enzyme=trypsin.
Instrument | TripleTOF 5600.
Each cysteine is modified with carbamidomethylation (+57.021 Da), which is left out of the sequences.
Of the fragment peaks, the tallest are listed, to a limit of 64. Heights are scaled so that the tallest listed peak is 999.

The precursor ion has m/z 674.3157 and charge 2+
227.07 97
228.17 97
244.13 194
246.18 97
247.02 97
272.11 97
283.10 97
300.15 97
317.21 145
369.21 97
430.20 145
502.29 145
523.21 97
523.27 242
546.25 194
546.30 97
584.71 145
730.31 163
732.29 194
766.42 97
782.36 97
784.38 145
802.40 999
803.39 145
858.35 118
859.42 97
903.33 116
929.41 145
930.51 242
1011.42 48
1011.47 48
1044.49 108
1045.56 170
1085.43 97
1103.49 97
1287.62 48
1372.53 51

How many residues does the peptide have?
12 residues.

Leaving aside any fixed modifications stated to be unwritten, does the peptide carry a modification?
Yes - acetylation on the N-terminus.

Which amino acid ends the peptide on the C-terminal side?
It is lysine (K).

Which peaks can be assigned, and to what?
246.18 y2; 317.21 y3; 802.40 y8; 930.51 y9; 523.27 y10^2+; 732.29 b6; 903.33 b8; 228.17 y2-H2O; 784.38 y8-H2O; 1085.43 b10-NH3

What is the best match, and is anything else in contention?
[Acetyl]-MEDKGENGQAVK
How sure: almost certain, 99%

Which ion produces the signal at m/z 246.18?
The ion at m/z 246.18 is y2, corresponding to the last 2 residues (VK), charge 1+.